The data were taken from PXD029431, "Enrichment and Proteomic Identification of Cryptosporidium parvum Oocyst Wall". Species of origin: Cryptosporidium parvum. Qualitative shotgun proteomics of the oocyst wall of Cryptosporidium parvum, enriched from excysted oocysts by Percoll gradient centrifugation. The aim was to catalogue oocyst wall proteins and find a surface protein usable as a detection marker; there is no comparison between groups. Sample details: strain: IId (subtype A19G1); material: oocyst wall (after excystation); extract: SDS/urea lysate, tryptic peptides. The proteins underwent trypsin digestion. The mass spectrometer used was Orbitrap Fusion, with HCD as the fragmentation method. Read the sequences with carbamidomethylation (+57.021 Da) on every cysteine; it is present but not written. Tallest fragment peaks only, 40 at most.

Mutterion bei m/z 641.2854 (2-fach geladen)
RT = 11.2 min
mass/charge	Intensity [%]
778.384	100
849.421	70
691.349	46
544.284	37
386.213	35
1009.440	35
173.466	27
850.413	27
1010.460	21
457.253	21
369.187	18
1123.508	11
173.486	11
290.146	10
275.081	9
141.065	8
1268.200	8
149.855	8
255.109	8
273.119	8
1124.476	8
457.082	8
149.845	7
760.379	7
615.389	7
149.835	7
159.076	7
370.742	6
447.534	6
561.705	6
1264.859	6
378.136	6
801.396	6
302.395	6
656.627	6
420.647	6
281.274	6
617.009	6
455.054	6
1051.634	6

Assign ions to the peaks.
386.213: y(3), 457.253: y(4), 544.284: y(5), 691.349: y(6), 778.384: y(7), 849.421: y(8), 1009.440: y(9), 1123.508: y(10), 159.076: b(2), 273.119: b(3), 369.187: y(3)-NH3, 760.379: y(7)-H2O, 141.065: b(2)-H2O, 255.109: b(3)-H2O, 275.081: NC internal

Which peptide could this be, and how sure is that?
- GTNCASFSAPNR (0.99)

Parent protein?
Oocyst EB module wall protein (1MB.208, A0A7G2HKJ3), residues 534 to 545 (shared; other genes: 4).